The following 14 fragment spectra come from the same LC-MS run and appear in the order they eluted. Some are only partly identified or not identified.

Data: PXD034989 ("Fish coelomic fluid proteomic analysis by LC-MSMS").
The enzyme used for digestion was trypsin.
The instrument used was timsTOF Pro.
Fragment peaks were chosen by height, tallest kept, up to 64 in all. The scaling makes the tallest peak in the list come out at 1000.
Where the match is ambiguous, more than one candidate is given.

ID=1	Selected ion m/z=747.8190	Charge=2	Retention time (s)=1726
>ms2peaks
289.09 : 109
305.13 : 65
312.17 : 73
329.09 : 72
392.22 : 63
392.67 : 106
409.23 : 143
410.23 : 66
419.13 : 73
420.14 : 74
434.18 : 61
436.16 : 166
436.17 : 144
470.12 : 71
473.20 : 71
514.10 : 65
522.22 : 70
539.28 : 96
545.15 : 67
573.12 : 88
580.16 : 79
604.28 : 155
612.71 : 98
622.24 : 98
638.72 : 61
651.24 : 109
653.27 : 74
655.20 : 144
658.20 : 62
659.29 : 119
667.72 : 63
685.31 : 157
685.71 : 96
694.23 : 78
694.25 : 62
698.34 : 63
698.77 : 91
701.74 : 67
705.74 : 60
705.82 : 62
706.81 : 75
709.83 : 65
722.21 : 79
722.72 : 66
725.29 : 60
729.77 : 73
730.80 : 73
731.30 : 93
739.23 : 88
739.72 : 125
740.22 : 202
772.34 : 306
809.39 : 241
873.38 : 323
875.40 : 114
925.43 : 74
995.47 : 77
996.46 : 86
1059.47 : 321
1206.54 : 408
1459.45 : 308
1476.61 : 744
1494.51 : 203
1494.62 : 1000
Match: C[Carbamidomethyl]QFWTSM[Oxidation]EPHR
Match probability: 0.99
PTMs: carbamidomethylation on C1 and oxidation on M7
Mass error: +3.6 ppm
Residues whose order the peaks leave open: C1-Q2, M7-E8, P9-R11
Fragment annotation: 409.23 = y3 +PHR; 685.31 = y5 +M[Oxidation]E; 772.34 = y6 +S; 873.38 = y7 +T; 1059.47 = y8 +W; 1206.54 = y9 +F; 436.17 = b3 +C[Carbamidomethyl]QF; 622.24 = b4 +W; 809.39 = y7-CH4SO; 995.47 = y8-CH4SO; 659.29 = y10-NH3^2+; 419.13 = b3-NH3; 1494.62 = precursor

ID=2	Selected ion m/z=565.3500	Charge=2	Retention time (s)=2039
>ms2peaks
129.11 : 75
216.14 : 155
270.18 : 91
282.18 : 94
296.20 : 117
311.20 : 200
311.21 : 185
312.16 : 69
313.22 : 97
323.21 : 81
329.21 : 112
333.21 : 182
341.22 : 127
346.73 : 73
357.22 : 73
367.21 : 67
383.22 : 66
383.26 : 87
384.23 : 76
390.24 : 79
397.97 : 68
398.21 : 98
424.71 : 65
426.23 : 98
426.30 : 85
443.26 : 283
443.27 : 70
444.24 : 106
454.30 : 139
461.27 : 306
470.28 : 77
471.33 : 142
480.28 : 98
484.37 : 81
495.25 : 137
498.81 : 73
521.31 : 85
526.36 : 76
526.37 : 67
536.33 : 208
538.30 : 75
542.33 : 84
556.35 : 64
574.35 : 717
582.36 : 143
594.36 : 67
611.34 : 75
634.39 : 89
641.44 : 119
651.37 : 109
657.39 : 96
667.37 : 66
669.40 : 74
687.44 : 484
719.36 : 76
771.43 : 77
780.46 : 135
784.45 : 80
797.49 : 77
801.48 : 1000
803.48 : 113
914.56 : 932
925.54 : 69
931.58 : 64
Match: SKLNLLQSVK
Match probability: 0.99
PTMs: none
Mass error: -1.1 ppm
Residues whose order the peaks leave open: S1-K2, S8-K10
Fragment annotation: 333.21 = y3 +SVK; 461.27 = y4 +Q; 574.35 = y5 +L; 687.44 = y6 +L; 801.48 = y7 +N; 914.56 = y8 +L; 216.14 = b2 +SK; 329.21 = b3 +L; 443.26 = b4 +N; 556.35 = b5 +L; 797.49 = b7 +LQ; 444.24 = y4-NH3; 784.45 = y7-NH3; 311.21 = b3-H2O; 426.23 = b4-NH3; 780.46 = b7-NH3; 390.24 = b7-H2O^2+; 341.22 = internal LNL; 454.30 = internal LNLL

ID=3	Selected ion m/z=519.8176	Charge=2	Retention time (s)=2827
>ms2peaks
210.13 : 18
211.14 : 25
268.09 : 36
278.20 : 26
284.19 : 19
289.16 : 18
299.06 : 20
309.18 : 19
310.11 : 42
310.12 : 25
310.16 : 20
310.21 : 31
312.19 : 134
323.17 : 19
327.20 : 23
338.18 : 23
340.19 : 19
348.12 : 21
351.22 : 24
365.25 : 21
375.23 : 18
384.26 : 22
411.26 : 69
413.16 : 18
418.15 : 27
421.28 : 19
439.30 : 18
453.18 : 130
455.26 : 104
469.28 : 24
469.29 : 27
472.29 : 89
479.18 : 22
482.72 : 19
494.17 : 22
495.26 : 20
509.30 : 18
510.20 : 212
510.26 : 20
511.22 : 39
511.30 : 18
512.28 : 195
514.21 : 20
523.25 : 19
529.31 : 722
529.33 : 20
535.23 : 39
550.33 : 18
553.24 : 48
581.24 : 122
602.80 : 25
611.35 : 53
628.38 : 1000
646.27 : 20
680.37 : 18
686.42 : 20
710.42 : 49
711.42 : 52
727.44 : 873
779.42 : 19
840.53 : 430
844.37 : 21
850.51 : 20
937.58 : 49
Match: TPLVVGPSLR
Match probability: 0.99
PTMs: none
Mass error: -2.6 ppm
Residues whose order the peaks leave open: S8-R10
Fragment annotation: 375.23 = y3 +SLR; 472.29 = y4 +P; 529.31 = y5 +G; 628.38 = y6 +V; 727.44 = y7 +V; 840.53 = y8 +L; 937.58 = y9 +P; 469.29 = y9^2+; 312.19 = b3 +TPL; 411.26 = b4 +V; 455.26 = y4-NH3; 511.30 = y5-H2O; 512.28 = y5-NH3; 611.35 = y6-NH3; 710.42 = y7-NH3; 310.21 = internal PLV

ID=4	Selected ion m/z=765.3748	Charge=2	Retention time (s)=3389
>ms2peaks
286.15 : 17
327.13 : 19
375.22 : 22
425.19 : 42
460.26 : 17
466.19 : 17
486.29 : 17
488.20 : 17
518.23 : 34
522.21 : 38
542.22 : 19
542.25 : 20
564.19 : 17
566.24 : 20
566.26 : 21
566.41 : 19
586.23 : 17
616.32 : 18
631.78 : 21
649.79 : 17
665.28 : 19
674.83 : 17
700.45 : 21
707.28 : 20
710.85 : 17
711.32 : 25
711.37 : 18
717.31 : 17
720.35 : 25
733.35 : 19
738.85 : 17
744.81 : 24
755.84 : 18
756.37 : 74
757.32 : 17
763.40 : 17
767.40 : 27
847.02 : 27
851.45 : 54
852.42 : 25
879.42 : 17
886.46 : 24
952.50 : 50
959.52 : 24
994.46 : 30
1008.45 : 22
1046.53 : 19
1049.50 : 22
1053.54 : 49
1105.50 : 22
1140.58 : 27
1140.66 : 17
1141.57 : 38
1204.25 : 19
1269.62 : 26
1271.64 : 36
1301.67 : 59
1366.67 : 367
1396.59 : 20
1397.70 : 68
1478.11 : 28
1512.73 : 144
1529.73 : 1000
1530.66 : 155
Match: YPESTTSLEFEVK
Match probability: 0.99
PTMs: none
Mass error: +3.5 ppm
Residues whose order the peaks leave open: S7-L8, E11-K13
Fragment annotation: 375.22 = y3 +EVK; 851.45 = y7; 952.50 = y8 +T; 1053.54 = y9 +T; 1140.58 = y10 +S; 1269.62 = y11 +E; 1366.67 = y12 +P; 879.42 = b8; 1008.45 = b9 +E; 674.83 = y12-H2O^2+; 756.37 = precursor-H2O^2+; 1529.73 = precursor; 1141.57 = y10 13C

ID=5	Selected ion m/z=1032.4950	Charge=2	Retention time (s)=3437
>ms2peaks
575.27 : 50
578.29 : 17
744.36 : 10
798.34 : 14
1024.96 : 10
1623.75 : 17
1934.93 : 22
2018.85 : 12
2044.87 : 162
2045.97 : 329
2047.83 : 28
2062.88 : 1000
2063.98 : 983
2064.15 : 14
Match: EPTIHPFPDTISPEC[Carbamidomethyl]PAR
Match probability: 0.60
Alternatives: other, 0.40
Fragment annotation: 1623.75 = y14; 1934.93 = y17 +PTI; 578.29 = b5; 2063.98 = precursor

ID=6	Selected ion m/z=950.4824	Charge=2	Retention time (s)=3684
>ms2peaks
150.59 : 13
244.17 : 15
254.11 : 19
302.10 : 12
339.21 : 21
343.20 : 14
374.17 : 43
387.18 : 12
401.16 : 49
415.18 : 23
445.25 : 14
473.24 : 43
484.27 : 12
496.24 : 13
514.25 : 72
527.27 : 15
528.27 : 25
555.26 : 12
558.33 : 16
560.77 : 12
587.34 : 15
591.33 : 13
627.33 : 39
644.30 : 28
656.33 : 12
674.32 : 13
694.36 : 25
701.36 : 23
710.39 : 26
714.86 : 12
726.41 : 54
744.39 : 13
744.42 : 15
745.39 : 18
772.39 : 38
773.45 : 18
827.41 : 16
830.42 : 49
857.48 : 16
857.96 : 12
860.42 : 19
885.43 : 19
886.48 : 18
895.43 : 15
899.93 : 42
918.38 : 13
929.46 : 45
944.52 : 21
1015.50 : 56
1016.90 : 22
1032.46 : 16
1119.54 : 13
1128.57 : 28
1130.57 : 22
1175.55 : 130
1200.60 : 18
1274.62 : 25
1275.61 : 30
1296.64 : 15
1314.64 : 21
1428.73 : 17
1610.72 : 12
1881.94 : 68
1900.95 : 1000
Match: IMEVIDAISTTAQSHQR
Match probability: 0.90
PTMs: none
Mass error: -0.9 ppm
Residues whose order the peaks leave open: I1-E3, S9-T10, T11-Q13, S14-R17
Fragment annotation: 527.27 = y4; 827.41 = y7 +TAQ; 1015.50 = y9 +ST; 1128.57 = y10 +I; 1314.64 = y12 +DA; 374.17 = b3 +IME; 473.24 = b4 +V; 701.36 = b6 +ID; 772.39 = b7 +A; 1296.64 = y12-H2O; 885.43 = y16-NH3^2+; 445.25 = a4; 744.39 = a7
Looks chimeric with: IEGDVIVC[Carbamidomethyl]AAYSHELPK (2+), giving 244.17 = y2; 514.25 = b5; 627.33 = b6; 726.41 = b7; 1175.55 = y10; 1274.62 = y11

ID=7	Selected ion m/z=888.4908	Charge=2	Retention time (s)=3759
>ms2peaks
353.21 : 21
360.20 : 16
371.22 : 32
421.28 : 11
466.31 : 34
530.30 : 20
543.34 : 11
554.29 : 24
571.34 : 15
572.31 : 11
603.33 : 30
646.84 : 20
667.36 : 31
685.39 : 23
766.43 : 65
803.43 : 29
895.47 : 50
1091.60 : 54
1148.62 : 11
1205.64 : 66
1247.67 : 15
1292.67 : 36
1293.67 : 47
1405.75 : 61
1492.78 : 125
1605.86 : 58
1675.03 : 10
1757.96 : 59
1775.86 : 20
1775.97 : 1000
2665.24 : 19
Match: GILSLSGGPVEVHGLQGR
Match probability: 0.50
Alternatives: GIISLSGGPVEVHGLQGR, 0.50
Mass alone cannot separate the I and L versions.
Fragment annotation (top candidate): 360.20 = y3 +QGR; 530.30 = y5 +GL; 667.36 = y6 +H; 766.43 = y7 +V; 895.47 = y8 +E; 1091.60 = y10 +PV; 1148.62 = y11 +G; 1205.64 = y12 +G; 603.33 = y12^2+; 1292.67 = y13 +S; 646.84 = y13^2+; 1405.75 = y14 +L; 1492.78 = y15 +S; 1605.86 = y16 +L; 803.43 = y16^2+; 371.22 = b4; 571.34 = b6 +LS; 685.39 = b8 +GG; 353.21 = b4-H2O; 466.31 = b5-H2O; 1775.97 = precursor; 1293.67 = y13 13C

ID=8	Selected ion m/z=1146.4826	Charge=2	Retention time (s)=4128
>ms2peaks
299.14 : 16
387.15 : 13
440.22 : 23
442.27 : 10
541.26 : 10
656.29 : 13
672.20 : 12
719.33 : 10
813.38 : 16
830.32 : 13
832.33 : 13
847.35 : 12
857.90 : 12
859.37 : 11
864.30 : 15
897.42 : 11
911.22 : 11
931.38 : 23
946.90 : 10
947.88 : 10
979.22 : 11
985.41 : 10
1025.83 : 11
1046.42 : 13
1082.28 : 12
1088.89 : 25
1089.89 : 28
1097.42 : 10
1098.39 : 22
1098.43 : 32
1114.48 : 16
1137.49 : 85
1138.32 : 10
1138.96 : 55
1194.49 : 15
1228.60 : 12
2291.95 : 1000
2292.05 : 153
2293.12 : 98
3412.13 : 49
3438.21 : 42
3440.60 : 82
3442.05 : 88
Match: YYITDGVDATFDTGM[Oxidation]QYC[Carbamidomethyl]R
Match probability: 0.90
PTMs: oxidation on M15 and carbamidomethylation on C18
Mass error: -0.2 ppm
Residues whose order the peaks leave open: Y1-I3, G6-F11, G14-R19
Fragment annotation: 830.32 = y6; 931.38 = y7 +T; 1046.42 = y8 +D; 440.22 = b3 +YYI; 541.26 = b4 +T; 656.29 = b5 +D; 299.14 = a2; 1114.48 = precursor-CH4SO^2+; 1137.49 = precursor-H2O^2+; 2291.95 = precursor

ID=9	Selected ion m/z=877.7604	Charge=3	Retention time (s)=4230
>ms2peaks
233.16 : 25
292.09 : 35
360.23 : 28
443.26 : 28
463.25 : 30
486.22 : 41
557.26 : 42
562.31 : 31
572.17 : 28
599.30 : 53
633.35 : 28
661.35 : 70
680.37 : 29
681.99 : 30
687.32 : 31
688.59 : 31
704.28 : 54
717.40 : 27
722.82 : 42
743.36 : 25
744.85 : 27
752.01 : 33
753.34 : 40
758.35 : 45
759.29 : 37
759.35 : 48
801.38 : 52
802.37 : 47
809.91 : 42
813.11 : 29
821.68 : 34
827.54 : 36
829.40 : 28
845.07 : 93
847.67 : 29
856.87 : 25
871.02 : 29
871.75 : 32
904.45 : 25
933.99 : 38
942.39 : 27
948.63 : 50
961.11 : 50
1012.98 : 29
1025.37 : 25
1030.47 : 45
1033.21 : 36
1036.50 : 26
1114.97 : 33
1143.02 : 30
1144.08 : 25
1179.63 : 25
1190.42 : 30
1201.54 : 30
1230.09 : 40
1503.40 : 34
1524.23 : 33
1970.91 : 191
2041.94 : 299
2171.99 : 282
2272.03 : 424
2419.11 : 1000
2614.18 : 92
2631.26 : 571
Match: VLFTEADQELLLHDC[Carbamidomethyl]SAEPAASSK
Match probability: 0.90
PTMs: carbamidomethylation on C15
Mass error: +2.3 ppm
Residues whose order the peaks leave open: V1-L2, T4-E5, D7-Q8, E9-L10, L11-P19, A20-K24
Fragment annotation: 463.25 = y5; 743.36 = y14^2+; 1970.91 = y18; 2041.94 = y19 +A; 2272.03 = y21 +TE; 2419.11 = y22 +F; 360.23 = b3 +VLF; 661.35 = b6 +TEA; 904.45 = b8 +DQ; 829.40 = y9-H2O; 1201.54 = y22-NH3^2+; 443.26 = b4-H2O; 633.35 = a6; 871.75 = precursor-H2O^3+; 2631.26 = precursor; 486.22 = internal DQEL

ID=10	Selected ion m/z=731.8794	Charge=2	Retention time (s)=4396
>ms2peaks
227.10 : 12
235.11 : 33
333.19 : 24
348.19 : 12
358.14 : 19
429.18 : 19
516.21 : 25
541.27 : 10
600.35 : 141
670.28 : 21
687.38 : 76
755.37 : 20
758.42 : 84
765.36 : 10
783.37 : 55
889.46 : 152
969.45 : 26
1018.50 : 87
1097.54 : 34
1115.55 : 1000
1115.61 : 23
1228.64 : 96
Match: YAIPEMASPGIWK
Match probability: 0.90
PTMs: none
Mass error: +7.9 ppm
Residues whose order the peaks leave open: Y1-A2, P9-I11, W12-K13
Fragment annotation: 333.19 = y2 +WK; 600.35 = y5 +PGI; 687.38 = y6 +S; 758.42 = y7 +A; 889.46 = y8 +M; 1018.50 = y9 +E; 1115.55 = y10 +P; 1228.64 = y11 +I; 235.11 = b2 +YA; 348.19 = b3 +I; 1097.54 = y10-H2O; 227.10 = internal PE; 358.14 = internal PEM; 429.18 = internal PEMA; 516.21 = internal PEMAS

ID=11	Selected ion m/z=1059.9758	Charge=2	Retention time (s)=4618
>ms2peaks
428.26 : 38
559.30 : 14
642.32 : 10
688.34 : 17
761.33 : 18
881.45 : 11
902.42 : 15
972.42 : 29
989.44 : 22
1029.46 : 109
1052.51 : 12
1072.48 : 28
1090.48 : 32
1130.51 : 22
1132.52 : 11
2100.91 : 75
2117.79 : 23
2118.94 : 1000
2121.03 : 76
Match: WMLNSEDLTPEDEMPVGR
Match probability: 0.90
PTMs: none
Mass error: -1.3 ppm
Residues whose order the peaks leave open: W1-E6, D7-L8, P10-D12, P15-R18
Fragment annotation: 428.26 = y4; 559.30 = y5 +M; 688.34 = y6 +E; 1029.46 = y9 +PED; 1130.51 = y10 +T; 761.33 = b6; 989.44 = b8 +DL; 1090.48 = b9 +T; 972.42 = b8-NH3; 1072.48 = b9-H2O; 2118.94 = precursor

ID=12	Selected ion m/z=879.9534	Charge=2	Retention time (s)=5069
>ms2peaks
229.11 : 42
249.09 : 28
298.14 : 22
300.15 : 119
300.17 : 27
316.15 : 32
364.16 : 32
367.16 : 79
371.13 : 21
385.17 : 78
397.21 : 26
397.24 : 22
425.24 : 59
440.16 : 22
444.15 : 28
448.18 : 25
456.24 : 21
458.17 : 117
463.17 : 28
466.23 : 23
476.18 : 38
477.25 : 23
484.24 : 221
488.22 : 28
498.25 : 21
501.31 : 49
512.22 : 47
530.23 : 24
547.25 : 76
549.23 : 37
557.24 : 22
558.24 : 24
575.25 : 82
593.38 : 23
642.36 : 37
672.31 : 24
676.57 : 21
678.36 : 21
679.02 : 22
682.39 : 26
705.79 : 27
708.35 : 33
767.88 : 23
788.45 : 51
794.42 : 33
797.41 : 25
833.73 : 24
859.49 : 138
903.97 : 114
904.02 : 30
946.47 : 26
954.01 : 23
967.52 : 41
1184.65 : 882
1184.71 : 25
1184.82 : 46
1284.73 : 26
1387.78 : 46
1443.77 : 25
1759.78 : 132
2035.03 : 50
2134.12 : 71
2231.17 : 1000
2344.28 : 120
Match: DLSC[Carbamidomethyl]VPEVADTLAAVAK
Match probability: 0.90
PTMs: carbamidomethylation on C4
Mass error: +3.0 ppm
Residues whose order the peaks leave open: D1-L2, E7-V8, D10-K17
Fragment annotation: 788.45 = y8; 859.49 = y9 +A; 1184.65 = y12 +PEV; 642.36 = y13^2+ +V; 1443.77 = y14 +C[Carbamidomethyl]; 229.11 = b2 +DL; 316.15 = b3 +S; 476.18 = b4 +C[Carbamidomethyl]; 575.25 = b5 +V; 672.31 = b6 +P; 298.14 = b3-H2O; 458.17 = b4-H2O; 557.24 = b5-H2O; 448.18 = a4; 547.25 = a5; 300.15 = internal EVA; 397.21 = internal PEVA; 425.24 = internal VPEV

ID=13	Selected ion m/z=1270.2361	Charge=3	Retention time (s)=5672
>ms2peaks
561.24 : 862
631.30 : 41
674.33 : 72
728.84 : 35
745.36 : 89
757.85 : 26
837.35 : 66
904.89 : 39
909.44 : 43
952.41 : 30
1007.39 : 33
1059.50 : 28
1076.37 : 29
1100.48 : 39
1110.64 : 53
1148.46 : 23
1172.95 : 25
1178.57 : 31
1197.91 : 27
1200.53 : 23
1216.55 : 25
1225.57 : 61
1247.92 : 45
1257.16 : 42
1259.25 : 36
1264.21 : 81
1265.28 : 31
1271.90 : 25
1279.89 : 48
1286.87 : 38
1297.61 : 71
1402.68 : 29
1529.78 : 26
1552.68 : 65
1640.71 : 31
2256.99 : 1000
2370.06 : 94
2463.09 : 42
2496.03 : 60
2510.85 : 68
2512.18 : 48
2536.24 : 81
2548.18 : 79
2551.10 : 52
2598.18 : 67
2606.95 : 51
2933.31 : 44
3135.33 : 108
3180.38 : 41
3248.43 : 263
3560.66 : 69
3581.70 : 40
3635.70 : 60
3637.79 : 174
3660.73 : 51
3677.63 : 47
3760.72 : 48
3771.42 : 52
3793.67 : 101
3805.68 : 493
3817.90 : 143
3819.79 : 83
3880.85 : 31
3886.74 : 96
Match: DSVDITC[Carbamidomethyl]SEGFDLIGPAQVMC[Carbamidomethyl]GPDGQWQALPEC[Carbamidomethyl]R
Match probability: 0.90
PTMs: carbamidomethylation on C7, carbamidomethylation on C21 and carbamidomethylation on C33
Mass error: +6.0 ppm
Residues whose order the peaks leave open: D1-T6, C7-E9, G10-F11, D12-L13, P16-Q18, V19-M20, C21-G22, P23-Q26, W27-Q28, P31-R34
Fragment annotation: 561.24 = y4; 674.33 = y5 +L; 745.36 = y6 +A; 1059.50 = y8 +WQ; 728.84 = y12^2+; 837.35 = y14^2+ +C[Carbamidomethyl]G; 952.41 = y16^2+ +VM; 1100.48 = y19^2+ +PAQ; 2256.99 = y20 +G; 2370.06 = y21 +I; 2598.18 = y23 +DL; 631.30 = b6; 1007.39 = b9 +C[Carbamidomethyl]SE; 1552.68 = b14; 3135.33 = b29; 3248.43 = b30 +L; 1264.21 = precursor-H2O^3+

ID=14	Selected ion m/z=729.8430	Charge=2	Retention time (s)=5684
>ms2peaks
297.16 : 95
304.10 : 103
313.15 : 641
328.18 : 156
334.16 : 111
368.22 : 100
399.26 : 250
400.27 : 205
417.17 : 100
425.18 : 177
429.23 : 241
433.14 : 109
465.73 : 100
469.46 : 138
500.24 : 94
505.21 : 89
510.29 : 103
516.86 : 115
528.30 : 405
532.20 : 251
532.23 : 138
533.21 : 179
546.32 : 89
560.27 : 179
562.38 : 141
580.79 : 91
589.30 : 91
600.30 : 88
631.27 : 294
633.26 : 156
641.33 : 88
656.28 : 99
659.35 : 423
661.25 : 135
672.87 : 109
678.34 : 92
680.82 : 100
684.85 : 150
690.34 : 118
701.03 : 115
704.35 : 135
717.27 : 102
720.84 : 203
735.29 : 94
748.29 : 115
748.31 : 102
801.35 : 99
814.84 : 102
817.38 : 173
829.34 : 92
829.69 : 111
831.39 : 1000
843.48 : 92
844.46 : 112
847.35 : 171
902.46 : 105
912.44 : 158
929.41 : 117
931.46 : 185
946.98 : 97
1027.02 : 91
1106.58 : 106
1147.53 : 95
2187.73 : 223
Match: TVVVEMGDVESFF
Match probability: 0.90
PTMs: none
Mass error: -2.3 ppm
Residues whose order the peaks leave open: T1-V4, M6-D8, V9-S11
Fragment annotation: 313.15 = y2 +FF; 399.26 = b4; 528.30 = b5 +E; 831.39 = b8 +MGD; 510.29 = b5-H2O; 641.33 = b6-H2O; 912.44 = b9-H2O; 720.84 = precursor-H2O^2+; 433.14 = internal EMGD